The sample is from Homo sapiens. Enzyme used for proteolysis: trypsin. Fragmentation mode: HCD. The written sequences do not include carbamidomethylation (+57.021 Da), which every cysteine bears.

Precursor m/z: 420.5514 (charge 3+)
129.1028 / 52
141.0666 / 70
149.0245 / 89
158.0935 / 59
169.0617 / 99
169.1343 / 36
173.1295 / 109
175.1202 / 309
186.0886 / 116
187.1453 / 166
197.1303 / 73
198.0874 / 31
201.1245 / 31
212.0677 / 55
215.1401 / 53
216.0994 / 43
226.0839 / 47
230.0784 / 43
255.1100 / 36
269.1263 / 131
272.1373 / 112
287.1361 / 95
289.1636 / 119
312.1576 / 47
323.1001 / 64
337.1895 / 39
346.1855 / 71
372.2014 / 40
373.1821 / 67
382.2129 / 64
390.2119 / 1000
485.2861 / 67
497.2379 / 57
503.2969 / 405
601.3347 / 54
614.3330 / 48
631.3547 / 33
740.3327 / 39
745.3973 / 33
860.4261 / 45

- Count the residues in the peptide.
  11 residues.

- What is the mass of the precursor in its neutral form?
  1258.632 Da [(m/z − 1.00728) × 3].

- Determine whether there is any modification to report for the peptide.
  No, none to report.

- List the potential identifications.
  ANTLDNQLTNR (firm)

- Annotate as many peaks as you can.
  - y3+, 390.21
- y4+, 503.30
- y1+, 175.12
- int(TL-CO), 187.15
- b3-H2O+, 269.13
- y2+, 289.16
- b2+, 186.09
- y2-NH3+, 272.14
- b2-NH3+, 169.06
- b3+, 287.14
- int(TL-H2O), 197.13
- y3-NH3+, 373.18
- y4-H2O+, 485.29
- b4-H2O+, 382.21
- a2+, 158.09
- b5-H2O+, 497.24
- int(TL), 215.14
- y5-NH3+, 614.33
- y7+, 860.43
- int(NT), 216.10
- int(DN), 230.08
- y3-H2O+, 372.20
- b7-NH3+, 740.33
- y6+, 745.40
- y5+, 631.35
- int(NT-H2O), 198.09

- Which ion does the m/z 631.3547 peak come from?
  That's y5+ at m/z 631.3547, in other words the last 5 residues (QLTNR), charge 1+.

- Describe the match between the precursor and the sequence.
  The error is +4.6 ppm relative to the theoretical m/z of 420.5495.

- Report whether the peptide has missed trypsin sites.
  None present.

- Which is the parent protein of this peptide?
  Sciellin (SCEL, O95171), residues 110 to 120.